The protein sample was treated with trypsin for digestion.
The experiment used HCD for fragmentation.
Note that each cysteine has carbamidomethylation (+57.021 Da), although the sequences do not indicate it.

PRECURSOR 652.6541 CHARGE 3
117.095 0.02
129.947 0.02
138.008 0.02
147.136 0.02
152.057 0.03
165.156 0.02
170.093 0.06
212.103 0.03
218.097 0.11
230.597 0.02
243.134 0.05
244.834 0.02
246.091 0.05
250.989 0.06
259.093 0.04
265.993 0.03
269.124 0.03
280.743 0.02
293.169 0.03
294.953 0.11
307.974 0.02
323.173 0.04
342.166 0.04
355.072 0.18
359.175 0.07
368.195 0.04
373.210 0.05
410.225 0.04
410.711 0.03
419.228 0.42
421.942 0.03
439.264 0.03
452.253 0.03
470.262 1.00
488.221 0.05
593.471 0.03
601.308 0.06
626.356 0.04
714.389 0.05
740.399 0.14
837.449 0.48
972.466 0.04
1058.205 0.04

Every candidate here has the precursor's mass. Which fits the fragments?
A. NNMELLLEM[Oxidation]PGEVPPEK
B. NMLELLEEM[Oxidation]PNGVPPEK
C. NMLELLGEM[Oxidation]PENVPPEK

B - NMLELLEEM[Oxidation]PNGVPPEK. Count the b and y ions that match: 2 for A, 12 for B and 7 for C.

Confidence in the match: 99%
Ions assigned: internal PN = 212.103 | a2+ = 218.097 | internal LE = 243.134 | b2+ = 246.091 | internal EE = 259.093 | internal PNG = 269.124 | b3+ = 359.175 | internal PNGV = 368.195 | y3+ = 373.210 | y8-H2O++ = 410.225 | y8-NH3++ = 410.711 | y8++ = 419.228 | y4-H2O+ = 452.253 | y4+ = 470.262 | b4+ = 488.221 | b5+ = 601.308 | y6+ = 626.356 | b6+ = 714.389 | y7+ = 740.399 | y8+ = 837.449 | b8+ = 972.466